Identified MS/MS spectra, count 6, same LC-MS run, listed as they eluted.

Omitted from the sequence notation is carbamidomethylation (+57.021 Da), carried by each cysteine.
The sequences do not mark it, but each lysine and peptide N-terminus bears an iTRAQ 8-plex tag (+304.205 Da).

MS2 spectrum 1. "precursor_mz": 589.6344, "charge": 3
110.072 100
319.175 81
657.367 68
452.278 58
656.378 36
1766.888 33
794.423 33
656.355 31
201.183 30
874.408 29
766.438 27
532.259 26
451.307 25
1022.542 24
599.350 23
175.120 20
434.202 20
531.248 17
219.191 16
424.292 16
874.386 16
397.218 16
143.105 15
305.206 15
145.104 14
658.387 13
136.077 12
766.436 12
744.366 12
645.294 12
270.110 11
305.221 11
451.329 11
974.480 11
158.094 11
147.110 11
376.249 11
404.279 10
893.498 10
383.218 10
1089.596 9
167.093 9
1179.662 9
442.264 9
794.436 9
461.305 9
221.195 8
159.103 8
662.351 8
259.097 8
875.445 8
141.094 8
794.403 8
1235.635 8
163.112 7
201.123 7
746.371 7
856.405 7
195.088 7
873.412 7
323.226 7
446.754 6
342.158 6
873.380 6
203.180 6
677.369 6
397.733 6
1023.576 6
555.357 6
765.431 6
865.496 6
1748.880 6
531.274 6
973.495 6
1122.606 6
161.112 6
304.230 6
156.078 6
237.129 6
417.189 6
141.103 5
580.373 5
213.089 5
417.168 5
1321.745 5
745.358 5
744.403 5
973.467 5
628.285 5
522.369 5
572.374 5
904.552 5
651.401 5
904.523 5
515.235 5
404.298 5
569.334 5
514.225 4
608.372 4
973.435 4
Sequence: FFGHVEVNPN(+0.98)GSR with an M+2 precursor (prob. 90%)
Modifications: deamidation on N10
Precursor neutral mass: 1765.881 Da (M+2 peak)
Marked peaks: 175.120 [y1 +R], 319.175 [y3 +GS], 434.202 [y4 +N(+0.98)], 531.248 [y5 +P], 645.294 [y6 +N], 744.366 [y7 +V], 873.412 [y8 +E], 452.278 [b1 +F], 599.350 [b2 +F], 656.378 [b3 +G], 397.218 [b4(2+) +H], 446.754 [b5(2+) +V], 158.094 [y1-NH3], 417.168 [y4-NH3], 514.225 [y5-NH3], 424.292 [a1], 270.110 [internal PN(+0.98)G], 342.158 [internal FGH], 110.072 [Imm-H], 874.408 [y8 isotope]

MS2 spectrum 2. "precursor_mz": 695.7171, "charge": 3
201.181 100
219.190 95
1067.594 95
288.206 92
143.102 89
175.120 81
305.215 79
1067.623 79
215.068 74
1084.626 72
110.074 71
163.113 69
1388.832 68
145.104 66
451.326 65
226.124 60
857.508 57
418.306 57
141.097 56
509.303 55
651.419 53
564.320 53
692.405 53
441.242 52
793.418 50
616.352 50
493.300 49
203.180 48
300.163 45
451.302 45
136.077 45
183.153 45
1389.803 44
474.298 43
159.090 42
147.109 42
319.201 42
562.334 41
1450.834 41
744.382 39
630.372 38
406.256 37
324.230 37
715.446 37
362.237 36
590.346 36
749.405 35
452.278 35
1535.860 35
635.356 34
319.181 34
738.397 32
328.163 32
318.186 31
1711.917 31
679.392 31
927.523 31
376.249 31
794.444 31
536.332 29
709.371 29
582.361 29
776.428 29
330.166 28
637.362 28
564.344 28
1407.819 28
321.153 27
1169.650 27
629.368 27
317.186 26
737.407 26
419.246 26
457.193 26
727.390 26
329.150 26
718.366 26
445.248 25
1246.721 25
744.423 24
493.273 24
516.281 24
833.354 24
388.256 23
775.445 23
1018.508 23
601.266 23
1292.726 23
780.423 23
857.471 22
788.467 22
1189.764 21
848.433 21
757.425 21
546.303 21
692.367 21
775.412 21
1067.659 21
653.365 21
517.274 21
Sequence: TSAAGTPQPLLQVNDLR (prob. 99%)
Modifications: only the fixed ones
Precursor neutral mass: 2084.129 Da
Termini: one end was not made by the enzyme
Marked peaks: 175.120 [y1 +R], 288.206 [y2 +L], 517.274 [y4 +ND], 616.352 [y5 +V], 857.471 [y7 +LQ], 1067.623 [y9 +PL], 1292.726 [y11 +PQ], 406.256 [b1 +T], 493.300 [b2 +S], 564.320 [b3 +A], 635.356 [b4 +A], 300.163 [y5-NH3(2+)], 775.412 [b6-H2O], 536.332 [a3], 305.215 [whole tag]

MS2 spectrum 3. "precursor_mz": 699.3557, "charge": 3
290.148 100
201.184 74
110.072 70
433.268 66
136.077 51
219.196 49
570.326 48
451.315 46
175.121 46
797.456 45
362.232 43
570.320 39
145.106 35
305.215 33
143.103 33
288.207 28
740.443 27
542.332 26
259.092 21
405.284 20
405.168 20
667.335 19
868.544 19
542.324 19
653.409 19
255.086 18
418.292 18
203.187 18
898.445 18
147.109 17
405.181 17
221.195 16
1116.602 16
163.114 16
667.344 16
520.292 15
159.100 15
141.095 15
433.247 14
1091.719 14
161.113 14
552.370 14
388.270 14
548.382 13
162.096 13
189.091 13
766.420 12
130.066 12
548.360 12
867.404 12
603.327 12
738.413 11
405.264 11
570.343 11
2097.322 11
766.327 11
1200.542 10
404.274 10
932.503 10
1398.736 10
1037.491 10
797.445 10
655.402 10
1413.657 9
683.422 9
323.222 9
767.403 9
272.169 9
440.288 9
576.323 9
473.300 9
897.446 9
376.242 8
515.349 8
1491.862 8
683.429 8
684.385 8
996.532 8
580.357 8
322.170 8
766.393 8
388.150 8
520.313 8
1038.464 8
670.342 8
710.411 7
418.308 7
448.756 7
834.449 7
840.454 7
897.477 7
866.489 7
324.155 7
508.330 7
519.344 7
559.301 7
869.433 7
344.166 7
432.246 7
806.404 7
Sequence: GAHLGGVYGLTFVDN(+0.98)DR (prob. 99%)
Modifications: deamidation on N15
Precursor neutral mass: 2095.045 Da
Marked peaks: 175.121 [y1 +R], 290.148 [y2 +D], 405.168 [y3 +N(+0.98)], 766.327 [y6 +FVD], 1037.491 [y9 +GLT], 1200.542 [y10 +Y], 1413.657 [y13 +GGV], 362.232 [b1 +G], 433.268 [b2 +A], 570.326 [b3 +H], 683.422 [b4 +L], 740.443 [b5 +G], 797.456 [b6 +G], 448.756 [b7(2+) +V], 1116.602 [b9 +YG], 388.150 [y3-NH3], 405.284 [a2], 542.332 [a3], 110.072 [Imm-H], 136.077 [Imm-Y]

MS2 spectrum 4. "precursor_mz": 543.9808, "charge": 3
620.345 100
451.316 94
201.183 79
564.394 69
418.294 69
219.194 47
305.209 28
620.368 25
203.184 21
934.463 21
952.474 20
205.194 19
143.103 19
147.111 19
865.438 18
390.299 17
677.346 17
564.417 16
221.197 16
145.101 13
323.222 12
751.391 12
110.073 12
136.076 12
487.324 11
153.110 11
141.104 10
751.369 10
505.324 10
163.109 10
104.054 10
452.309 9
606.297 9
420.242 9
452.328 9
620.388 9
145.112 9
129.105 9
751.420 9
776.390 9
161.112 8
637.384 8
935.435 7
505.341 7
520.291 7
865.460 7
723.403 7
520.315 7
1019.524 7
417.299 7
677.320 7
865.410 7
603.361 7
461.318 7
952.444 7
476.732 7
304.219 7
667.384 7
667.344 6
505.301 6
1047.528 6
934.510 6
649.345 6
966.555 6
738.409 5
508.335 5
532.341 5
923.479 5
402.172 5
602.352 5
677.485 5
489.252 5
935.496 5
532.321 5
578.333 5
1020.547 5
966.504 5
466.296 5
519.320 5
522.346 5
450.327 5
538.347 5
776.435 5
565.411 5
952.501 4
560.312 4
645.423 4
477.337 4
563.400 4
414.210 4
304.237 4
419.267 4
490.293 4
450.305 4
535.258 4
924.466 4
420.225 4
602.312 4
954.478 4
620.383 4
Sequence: ISDMNSLLK with an M+1 precursor (prob. 99%)
Modifications: only the fixed ones
Precursor neutral mass: 1628.921 Da (M+1 peak)
Marked peaks: 451.316 [y1 +K], 564.394 [y2 +L], 677.485 [y3 +L], 505.301 [y6(2+) +MNS], 418.294 [b1 +I], 505.324 [b2 +S], 620.345 [b3 +D], 751.391 [b4 +M], 865.438 [b5 +N], 952.474 [b6 +S], 487.324 [b2-H2O], 602.352 [b3-H2O], 934.463 [b6-H2O], 935.435 [b6-NH3], 1047.528 [b7-H2O], 390.299 [a1], 477.337 [a2], 924.466 [a6], 104.054 [Imm-M], 305.209 [whole tag], 603.361 [b3-H2O isotope]

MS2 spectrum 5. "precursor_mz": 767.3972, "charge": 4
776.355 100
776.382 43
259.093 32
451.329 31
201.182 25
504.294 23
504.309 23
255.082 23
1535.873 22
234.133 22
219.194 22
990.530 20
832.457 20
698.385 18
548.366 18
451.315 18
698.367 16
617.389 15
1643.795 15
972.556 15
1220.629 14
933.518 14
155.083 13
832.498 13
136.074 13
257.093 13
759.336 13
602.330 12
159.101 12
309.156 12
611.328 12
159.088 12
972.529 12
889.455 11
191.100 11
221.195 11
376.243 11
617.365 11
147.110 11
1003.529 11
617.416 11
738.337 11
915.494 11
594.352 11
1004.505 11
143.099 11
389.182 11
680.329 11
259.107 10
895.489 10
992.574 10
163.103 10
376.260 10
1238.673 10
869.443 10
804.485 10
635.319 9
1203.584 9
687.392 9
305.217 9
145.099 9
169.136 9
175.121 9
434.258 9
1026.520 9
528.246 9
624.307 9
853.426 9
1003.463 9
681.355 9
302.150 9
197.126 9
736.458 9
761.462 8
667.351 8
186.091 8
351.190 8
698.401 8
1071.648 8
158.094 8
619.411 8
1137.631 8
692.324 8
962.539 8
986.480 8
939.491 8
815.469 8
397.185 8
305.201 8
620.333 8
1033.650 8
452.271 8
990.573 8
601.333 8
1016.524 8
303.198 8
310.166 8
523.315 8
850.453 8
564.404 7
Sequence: AQLSQTGFTLAPGATNSLNLPSSWSGR with an M+1 precursor (prob. 85%)
Modifications: only the fixed ones
Precursor neutral mass: 3065.560 Da (M+1 peak)
Marked peaks: 175.121 [y1 +R], 776.355 [y7], 889.455 [y8 +L], 1643.795 [y16], 376.243 [b1 +A], 504.309 [b2 +Q], 617.389 [b3 +L], 832.498 [b5 +SQ], 933.518 [b6 +T], 1137.631 [b8 +GF], 1238.673 [b9 +T], 158.094 [y1-NH3], 302.150 [y3-NH3], 759.336 [y7-NH3], 986.480 [y9-NH3], 687.392 [b4-NH3], 815.469 [b5-NH3], 972.529 [b7-H2O], 804.485 [a5], 528.246 [internal PGATNS]

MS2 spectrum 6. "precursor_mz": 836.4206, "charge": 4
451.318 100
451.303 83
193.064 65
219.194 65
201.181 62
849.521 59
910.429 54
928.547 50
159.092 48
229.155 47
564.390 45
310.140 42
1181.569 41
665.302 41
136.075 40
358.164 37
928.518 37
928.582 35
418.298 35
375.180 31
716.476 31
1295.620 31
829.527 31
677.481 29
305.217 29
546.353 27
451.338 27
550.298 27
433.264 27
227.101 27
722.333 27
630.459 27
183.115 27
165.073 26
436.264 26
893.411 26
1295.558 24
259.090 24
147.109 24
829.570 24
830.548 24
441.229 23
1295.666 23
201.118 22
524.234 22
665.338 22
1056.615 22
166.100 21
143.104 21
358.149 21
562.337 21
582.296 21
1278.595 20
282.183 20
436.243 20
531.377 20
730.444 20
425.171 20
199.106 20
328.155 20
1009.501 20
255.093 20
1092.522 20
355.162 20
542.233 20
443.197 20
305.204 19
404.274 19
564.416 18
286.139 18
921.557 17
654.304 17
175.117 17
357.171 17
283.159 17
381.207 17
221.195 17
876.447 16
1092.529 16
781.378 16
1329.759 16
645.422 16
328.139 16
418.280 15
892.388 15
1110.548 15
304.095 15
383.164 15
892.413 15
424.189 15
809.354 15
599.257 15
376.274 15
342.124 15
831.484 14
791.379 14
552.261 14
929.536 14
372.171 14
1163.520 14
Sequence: MNN(+0.98)GSTVTANPETVDGMLENLGDLLK (prob. 85%)
Modifications: deamidation on N3
Precursor neutral mass: 3341.653 Da
Marked peaks: 451.318 [y1 +K], 677.481 [y3 +LL], 849.521 [y5 +GD], 550.298 [b2 +MN], 722.333 [b4 +N(+0.98)G], 910.429 [b6 +ST], 1009.501 [b7 +V], 1110.548 [b8 +T], 1181.569 [b9 +A], 1295.620 [b10 +N], 791.379 [b5-H2O], 892.413 [b6-H2O], 893.411 [b6-NH3], 1092.529 [b8-H2O], 1278.595 [b10-NH3]

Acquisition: Species: Arachis hypogaea. Recorded for this sample: run type: fraction series; material: shell; extract: high-pH reversed-phase peptide fraction; itraq channels: mixed treatment conditions. The sample was digested using trypsin. Recorded on TripleTOF 5600.